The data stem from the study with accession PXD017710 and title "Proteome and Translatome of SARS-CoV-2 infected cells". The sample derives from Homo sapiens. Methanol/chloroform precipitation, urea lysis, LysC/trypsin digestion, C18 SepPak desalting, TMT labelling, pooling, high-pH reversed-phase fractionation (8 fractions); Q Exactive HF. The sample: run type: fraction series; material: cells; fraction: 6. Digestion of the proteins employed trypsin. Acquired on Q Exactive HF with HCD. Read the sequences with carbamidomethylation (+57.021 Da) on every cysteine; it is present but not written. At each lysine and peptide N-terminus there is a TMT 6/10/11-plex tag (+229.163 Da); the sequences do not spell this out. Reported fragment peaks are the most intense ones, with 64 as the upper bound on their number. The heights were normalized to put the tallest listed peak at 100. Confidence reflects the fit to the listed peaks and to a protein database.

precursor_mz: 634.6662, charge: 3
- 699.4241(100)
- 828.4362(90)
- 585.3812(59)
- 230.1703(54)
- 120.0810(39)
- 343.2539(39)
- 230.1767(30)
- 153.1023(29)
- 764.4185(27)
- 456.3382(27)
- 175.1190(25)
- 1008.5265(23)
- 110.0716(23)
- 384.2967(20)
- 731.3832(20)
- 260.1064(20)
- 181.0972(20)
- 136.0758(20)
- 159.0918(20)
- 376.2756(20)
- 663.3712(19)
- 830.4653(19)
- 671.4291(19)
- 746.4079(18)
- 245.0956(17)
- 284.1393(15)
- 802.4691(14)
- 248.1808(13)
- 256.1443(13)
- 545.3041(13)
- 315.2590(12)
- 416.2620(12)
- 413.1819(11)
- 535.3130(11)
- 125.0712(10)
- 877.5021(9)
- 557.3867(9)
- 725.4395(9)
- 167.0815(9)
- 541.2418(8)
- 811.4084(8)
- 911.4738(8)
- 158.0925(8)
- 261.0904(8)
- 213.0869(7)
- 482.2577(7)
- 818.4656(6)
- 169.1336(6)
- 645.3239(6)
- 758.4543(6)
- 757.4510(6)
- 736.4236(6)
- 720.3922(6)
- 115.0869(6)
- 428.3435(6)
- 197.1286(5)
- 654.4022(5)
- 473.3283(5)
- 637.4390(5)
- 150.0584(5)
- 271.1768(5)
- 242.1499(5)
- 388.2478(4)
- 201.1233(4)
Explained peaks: 175.1190: y(1); 416.2620: y(3); 545.3041: y(4); 731.3832: y(5); 828.4362: y(6); 343.2539: b(1); 456.3382: b(2); 585.3812: b(3); 699.4241: b(4); 830.4653: b(5); 158.0925: y(1)-NH3; 271.1768: y(2)-NH3; 811.4084: y(6)-NH3; 911.4738: y(7)-CH4SO; 1008.5265: y(8)-CH4SO; 315.2590: a(1); 428.3435: a(2); 557.3867: a(3); 671.4291: a(4); 802.4691: a(5); 242.1499: int(QI); 245.0956: int(PM(ox)); 256.1443: int(PW-CO); 284.1393: int(PW); 413.1819: int(PWE); 541.2418: int(PWEQ); 159.0918: Imm-W; 230.1703: whole tag
Match: LLENMPM(ox)PWEQIR
Assignment confidence: 0.98
Modifications: oxidation on M7
Theoretical neutral mass: 1900.9742 Da
Error: +1.3 ppm
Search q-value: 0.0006
From protein: Pre-mRNA-processing-splicing factor 8 (PRPF8, Q6P2Q9)
Position in protein: 102-114
Neutral mass: 1900.977 Da
Order not shown by the fragments: P6-M7, Q11-I12